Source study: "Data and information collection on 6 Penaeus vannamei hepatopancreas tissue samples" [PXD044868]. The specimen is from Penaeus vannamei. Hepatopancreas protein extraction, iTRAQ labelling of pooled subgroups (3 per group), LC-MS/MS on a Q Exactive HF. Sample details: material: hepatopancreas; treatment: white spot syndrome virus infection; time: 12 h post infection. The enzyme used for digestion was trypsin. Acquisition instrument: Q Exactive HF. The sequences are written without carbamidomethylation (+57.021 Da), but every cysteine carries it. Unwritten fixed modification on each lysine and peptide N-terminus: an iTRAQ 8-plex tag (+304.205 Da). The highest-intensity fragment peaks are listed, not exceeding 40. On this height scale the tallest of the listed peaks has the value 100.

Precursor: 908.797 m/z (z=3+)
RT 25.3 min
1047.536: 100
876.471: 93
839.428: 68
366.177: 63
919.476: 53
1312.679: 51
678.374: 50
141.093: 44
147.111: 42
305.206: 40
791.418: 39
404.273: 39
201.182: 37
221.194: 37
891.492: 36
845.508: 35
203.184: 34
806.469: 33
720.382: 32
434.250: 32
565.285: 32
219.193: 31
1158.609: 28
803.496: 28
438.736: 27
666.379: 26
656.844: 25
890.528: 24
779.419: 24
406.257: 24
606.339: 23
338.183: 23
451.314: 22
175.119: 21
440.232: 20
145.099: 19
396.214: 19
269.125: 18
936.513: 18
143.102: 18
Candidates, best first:
1. TAENAQQPPGNPGPANPPLEHAGR, high, 99%
Mods: only the fixed ones | Monoisotopic mass: 2723.3682 Da | Explained intensity: 50% | From protein: Putative ETS-likeous factor isoform X2 (C7M84_007028, A0A3R7M7W3) | Neutral mass: 2723.369 Da | Order taken from the database: A2-E3, P8-N11, P12-G13, P14-N16, P18-E20, H21-G23
Fragment matches: 175.119 -> y1, 269.125 -> internal-PGN, 366.177 -> internal-PPGN, 406.257 -> b1, 438.736 -> y8^2, 440.232 -> y4, 606.339 -> b3, 656.844 -> y13^2, 720.382 -> b4, 779.419 -> y7, 791.418 -> b5, 839.428 -> y17^2, 876.471 -> y8, 919.476 -> b6, 1047.536 -> b7, 1158.609 -> y11, 1312.679 -> y13